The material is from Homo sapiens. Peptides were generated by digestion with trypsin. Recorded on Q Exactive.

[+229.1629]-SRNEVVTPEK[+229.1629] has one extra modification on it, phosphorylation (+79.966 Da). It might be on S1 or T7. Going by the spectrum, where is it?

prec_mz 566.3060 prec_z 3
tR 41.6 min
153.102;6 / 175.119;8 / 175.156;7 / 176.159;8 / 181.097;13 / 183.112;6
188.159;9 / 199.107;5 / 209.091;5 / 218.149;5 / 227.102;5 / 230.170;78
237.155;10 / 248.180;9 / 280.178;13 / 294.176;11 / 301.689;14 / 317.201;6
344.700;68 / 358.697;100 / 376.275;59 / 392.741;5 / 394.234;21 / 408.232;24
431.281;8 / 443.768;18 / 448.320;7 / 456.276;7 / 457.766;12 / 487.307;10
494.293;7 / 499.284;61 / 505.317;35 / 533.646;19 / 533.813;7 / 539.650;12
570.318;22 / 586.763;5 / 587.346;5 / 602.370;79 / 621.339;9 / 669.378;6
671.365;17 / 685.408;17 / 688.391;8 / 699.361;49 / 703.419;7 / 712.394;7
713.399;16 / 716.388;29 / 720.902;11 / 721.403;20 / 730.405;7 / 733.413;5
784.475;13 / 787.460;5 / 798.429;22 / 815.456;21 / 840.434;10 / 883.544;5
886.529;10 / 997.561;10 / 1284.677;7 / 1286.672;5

ion(s): b4(2+) at 358.697, b5(2+) at 408.232 and b4 at 716.388 | fits: T7 | does not fit: S1. The answer is T7, corresponding to [+229.1629]-SRNEVVT[+79.9663]PEK[+229.1629].

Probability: 99%
Ions assigned:
358.70 b4(2+)
602.37 y3
230.17 tag ion
499.28 b7-H3PO4(2+)
376.28 y1
699.36 b4-NH3
505.32 y2
716.39 b4
408.23 b5(2+)
798.43 b5-NH3
570.32 b3-NH3
815.46 b5
533.65 prec-H3PO4(3+)
685.41 y4-H3PO4
301.69 y3(2+)
784.48 y5-H3PO4
457.77 b6(2+)
294.18 b3(2+)
237.16 b2(2+)
487.31 y2-H2O
997.56 b7-H3PO4
688.39 a4
456.28 b2-NH3
317.20 b1
883.54 y6-H3PO4
199.11 internal PE-CO
209.09 internal PE-H2O
587.35 b3
227.10 internal PE
787.46 a5
392.74 y5-H3PO4(2+)